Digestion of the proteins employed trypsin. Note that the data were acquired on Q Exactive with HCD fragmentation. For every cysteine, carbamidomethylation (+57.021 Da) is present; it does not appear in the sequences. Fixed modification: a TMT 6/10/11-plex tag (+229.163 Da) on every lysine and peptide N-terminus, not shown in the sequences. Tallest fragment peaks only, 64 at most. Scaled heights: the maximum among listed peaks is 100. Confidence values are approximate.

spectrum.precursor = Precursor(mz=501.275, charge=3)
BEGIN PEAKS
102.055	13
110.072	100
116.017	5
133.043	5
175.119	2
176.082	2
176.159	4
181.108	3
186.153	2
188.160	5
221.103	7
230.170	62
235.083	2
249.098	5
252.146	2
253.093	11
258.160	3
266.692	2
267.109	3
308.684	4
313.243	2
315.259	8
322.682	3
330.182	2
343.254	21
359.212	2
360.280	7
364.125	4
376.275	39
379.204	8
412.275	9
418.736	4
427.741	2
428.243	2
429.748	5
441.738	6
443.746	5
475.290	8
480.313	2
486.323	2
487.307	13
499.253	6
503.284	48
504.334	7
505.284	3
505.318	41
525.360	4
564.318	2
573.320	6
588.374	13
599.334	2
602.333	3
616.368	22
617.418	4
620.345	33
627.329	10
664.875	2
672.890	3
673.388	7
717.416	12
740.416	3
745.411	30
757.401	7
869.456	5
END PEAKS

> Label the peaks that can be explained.
110.07 is immonium H, 230.17 is whole tag, 503.28 is b2, 505.32 is y2, 376.28 is y1, 620.35 is y3, 745.41 is b4, 616.37 is b3, 343.25 is b1, 487.31 is y2-H2O, 102.06 is immonium E, 588.37 is a3, 717.42 is a4, 253.09 is int HD, 379.20 is y4^2+, 475.29 is a2, 315.26 is a1, 757.40 is y4, 441.74 is b5^2+, 499.25 is b6^2+, 249.10 is int EH-H2O, 133.04 is immonium C(cam), 267.11 is int EH, 602.33 is y3-H2O

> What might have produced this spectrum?
LCLEHDEK - 0.99

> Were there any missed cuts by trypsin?
It has none.

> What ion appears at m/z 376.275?
The identity of the m/z 376.275 peak is y1: the last residue (K), charge 1+.